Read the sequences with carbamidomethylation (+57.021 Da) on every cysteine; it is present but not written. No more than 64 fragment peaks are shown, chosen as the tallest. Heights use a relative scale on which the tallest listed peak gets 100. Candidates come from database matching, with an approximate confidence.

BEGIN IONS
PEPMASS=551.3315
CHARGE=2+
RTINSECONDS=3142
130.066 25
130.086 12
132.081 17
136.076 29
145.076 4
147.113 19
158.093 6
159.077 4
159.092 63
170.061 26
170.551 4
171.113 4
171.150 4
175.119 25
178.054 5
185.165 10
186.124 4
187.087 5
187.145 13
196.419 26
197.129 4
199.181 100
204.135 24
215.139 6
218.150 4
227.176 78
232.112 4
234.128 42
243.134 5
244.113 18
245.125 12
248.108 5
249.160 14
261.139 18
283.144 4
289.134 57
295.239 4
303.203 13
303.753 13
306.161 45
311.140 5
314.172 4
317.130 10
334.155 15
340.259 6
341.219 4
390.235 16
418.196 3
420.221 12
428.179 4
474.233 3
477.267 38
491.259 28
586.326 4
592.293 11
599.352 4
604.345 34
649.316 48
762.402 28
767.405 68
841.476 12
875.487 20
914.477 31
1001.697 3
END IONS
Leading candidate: ILIIGN[Deamidated]SSVGK (0.35) / LLLIGN[Deamidated]SSVGK (0.30) / LLIIGN[Deamidated]SSVGK (0.30)
The sequence fits with Ile and with Leu.
Precursor neutral mass: 1100.648 Da
Annotated peaks (first sequence): y1 = 147.113, y2 = 204.135, y3 = 303.203, y4 = 390.235, y5 = 477.267, y6 = 592.293, y7 = 649.316, y8 = 762.402, y9 = 875.487, b2 = 227.176, b3 = 340.259, y1-17 = 130.086, y2-18 = 186.124, a2 = 199.181

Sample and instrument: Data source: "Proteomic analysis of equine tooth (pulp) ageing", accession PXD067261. The sample material stems from Equus caballus. Recorded for this sample: material: dental pulp of cheek tooth; extract: guanidine hydrochloride extract. Enzymatic digestion was performed using trypsin. Instrument of acquisition: Q Exactive HF.